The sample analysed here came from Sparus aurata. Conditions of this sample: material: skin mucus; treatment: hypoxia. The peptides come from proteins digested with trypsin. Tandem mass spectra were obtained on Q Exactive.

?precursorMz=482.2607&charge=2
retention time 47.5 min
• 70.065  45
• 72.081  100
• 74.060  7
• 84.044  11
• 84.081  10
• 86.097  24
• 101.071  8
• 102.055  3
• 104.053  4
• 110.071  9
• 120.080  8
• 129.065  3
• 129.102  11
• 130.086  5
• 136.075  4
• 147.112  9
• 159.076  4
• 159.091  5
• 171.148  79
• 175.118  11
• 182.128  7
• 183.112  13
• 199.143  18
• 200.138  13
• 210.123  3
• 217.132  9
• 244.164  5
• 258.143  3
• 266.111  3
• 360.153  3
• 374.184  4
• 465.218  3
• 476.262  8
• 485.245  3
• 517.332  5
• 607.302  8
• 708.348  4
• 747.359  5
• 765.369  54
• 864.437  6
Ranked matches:
1. VVGTMAMVR (prob. 99%)
Elemental formula: C40H74N12O11S2; Monoisotopic mass: 962.5041 Da; Backbone bonds with an ion: 6 of 8; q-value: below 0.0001; From protein: Zgc:152830 (zgc:152830, A0A671U9K6); Position in protein: 311-319
Fragment matches:
• 70.065  45 <unassigned>
• 72.081  100 <immonium V>
• 74.060  7 <immonium T>
• 84.044  11 <unassigned>
• 84.081  10 <unassigned>
• 86.097  24 <unassigned>
• 101.071  8 <unassigned>
• 102.055  3 <unassigned>
• 104.053  4 <immonium M>
• 110.071  9 <unassigned>
• 120.080  8 <unassigned>
• 129.065  3 <unassigned>
• 129.102  11 <unassigned>
• 130.086  5 <unassigned>
• 136.075  4 <unassigned>
• 147.112  9 <unassigned>
• 159.076  4 <int. GT>
• 159.091  5 <unassigned>
• 171.148  79 <a2>
• 175.118  11 <y1>
• 182.128  7 <unassigned>
• 183.112  13 <unassigned>
• 199.143  18 <b2>
• 200.138  13 <unassigned>
• 210.123  3 <unassigned>
• 217.132  9 <unassigned>
• 244.164  5 <unassigned>
• 258.143  3 <int. VGT>
• 266.111  3 <unassigned>
• 360.153  3 <unassigned>
• 374.184  4 <y7-H2O^2>
• 465.218  3 <unassigned>
• 476.262  8 <y4>
• 485.245  3 <unassigned>
• 517.332  5 <unassigned>
• 607.302  8 <y5>
• 708.348  4 <y6>
• 747.359  5 <y7-H2O>
• 765.369  54 <y7>
• 864.437  6 <y8>